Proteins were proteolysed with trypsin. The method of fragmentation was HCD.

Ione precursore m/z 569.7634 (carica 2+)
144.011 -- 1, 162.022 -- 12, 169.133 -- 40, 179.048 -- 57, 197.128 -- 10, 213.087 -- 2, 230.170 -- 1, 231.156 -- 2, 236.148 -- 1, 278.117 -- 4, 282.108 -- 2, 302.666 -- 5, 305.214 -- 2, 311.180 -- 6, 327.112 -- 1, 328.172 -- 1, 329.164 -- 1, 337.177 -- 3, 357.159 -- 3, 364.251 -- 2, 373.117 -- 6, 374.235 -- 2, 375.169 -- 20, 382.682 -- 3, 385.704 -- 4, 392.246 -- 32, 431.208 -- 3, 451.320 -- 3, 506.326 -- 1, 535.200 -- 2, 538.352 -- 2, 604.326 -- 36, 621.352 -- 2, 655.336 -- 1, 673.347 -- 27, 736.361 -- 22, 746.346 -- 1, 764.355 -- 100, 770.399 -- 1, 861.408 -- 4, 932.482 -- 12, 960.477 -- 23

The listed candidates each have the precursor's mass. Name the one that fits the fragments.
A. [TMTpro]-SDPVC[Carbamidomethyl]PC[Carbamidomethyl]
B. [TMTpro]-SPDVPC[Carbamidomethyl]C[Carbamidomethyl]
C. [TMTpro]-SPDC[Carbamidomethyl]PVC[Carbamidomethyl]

Candidate C. Matched b and y ions stand at 5 for A, 5 for B and 9 for C.

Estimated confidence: 99%
Fragment annotation: 179.048 y1, 278.117 y2, 375.169 y3, 535.200 y4, 392.246 b1, 604.326 b3, 764.355 b4, 861.408 b5, 960.477 b6, 357.159 y3-H2O, 746.346 b4-H2O, 364.251 a1, 736.361 a4, 932.482 a6, 169.133 int. PV-CO, 197.128 int. PV, 213.087 int. PD, 373.117 int. PDC[Carbamidomethyl], 305.214 tag ion